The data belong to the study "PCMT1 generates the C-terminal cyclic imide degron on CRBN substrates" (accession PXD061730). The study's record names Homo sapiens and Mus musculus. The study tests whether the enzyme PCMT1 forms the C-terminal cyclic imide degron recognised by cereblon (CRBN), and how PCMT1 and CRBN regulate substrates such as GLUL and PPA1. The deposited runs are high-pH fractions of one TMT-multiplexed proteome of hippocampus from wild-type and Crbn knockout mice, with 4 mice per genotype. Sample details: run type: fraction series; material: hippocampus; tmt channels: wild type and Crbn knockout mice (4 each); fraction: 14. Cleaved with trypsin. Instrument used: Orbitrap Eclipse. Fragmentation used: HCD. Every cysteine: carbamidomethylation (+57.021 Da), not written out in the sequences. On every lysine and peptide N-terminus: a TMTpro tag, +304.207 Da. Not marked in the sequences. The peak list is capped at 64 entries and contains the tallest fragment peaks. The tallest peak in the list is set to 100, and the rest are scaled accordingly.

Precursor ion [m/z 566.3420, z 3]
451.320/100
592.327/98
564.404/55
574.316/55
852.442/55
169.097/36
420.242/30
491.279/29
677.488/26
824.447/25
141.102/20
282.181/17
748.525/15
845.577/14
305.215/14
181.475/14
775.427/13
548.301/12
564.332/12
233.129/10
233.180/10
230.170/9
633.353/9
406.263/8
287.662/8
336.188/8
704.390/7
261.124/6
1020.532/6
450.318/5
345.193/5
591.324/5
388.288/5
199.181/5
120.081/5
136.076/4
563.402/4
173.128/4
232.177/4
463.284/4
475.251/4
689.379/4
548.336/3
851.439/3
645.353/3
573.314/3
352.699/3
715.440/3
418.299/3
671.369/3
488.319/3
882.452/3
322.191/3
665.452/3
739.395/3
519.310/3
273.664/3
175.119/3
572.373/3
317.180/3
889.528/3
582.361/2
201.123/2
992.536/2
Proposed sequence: DATPYPALIK
Match probability: 0.99
Modified residues: only the fixed ones
Calculated mass: 1696.0057 Da
Precursor mass error: -0.9 ppm
Share of listed intensity explained: 76%
Backbone bonds with an ion: 9 of 9
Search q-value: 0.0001
Protein: Insulin-degrading enzyme (Ide, Q9JHR7)
Organism: Mus musculus
Precursor neutral mass: 1696.004 Da
Stretches of unproven order: none
Assigned peaks: [(136.076, "immonium Y"), (141.102, "internal PA-CO"), (169.097, "internal PA"), (233.129, "internal PY-CO"), (261.124, "internal PY"), (282.181, "internal PAL"), (305.215, "tag ion"), (420.242, "b(1)"), (451.320, "y(1)"), (463.284, "a(2)"), (491.279, "b(2)"), (564.332, "a(3)"), (564.404, "y(2)"), (574.316, "b(3)-H2O"), (592.327, "b(3)"), (671.369, "b(4)-H2O"), (677.488, "y(3)"), (689.379, "b(4)"), (748.525, "y(4)"), (824.447, "a(5)"), (845.577, "y(5)"), (852.442, "b(5)"), (992.536, "a(7)"), (1020.532, "b(7)")]